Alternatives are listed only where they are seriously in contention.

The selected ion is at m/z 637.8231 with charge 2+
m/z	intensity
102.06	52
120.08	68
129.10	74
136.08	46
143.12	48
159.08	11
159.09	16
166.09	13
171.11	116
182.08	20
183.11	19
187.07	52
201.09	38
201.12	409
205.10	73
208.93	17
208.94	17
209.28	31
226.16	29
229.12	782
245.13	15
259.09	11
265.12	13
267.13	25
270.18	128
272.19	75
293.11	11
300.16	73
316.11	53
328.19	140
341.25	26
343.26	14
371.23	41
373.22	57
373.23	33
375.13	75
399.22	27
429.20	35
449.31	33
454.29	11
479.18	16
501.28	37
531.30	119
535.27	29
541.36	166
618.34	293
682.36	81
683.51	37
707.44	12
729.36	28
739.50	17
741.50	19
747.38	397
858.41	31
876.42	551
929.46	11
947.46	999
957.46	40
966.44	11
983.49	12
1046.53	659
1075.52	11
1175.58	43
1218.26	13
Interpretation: VEVAEESGRLW, almost certain
Modifications: none
Elemental formula: C56H87N15O19
Calculated mass: 1273.6303 Da
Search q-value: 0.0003
Source protein: Thioredoxin domain-containing protein 15 (TXNDC15, Q96J42)
Species: Homo sapiens
Precursor neutral mass: 1273.632 Da
Fragment annotation: immonium E (102.06) | internal VA-28 (143.12) | immonium W (159.09) | internal VA (171.11) | internal AE (201.09) | a2 (201.12) | y1 (205.10) | b2 (229.12) | internal EE (259.09) | internal EVA (300.16) | b3 (328.19) | a4 (371.23) | b4 (399.22) | internal EVAE (429.20) | y4 (531.30) | y5 (618.34) | y6 (747.38) | y7-18 (858.41) | y7 (876.42) | y8-18 (929.46) | y8 (947.46) | b9 (957.46) | y9 (1046.53) | y10 (1175.58)

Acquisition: The sample was taken from Homo sapiens. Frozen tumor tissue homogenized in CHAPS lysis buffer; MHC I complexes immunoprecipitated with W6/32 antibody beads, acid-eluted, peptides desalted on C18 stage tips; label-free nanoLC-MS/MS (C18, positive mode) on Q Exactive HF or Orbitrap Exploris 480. Experimental condition: material: lung tumor tissue; clinical group: non-small cell lung carcinoma; extract: MHC class I immunoprecipitation (W6/32), eluted peptides. Take into account that no protease digestion was applied to these peptides.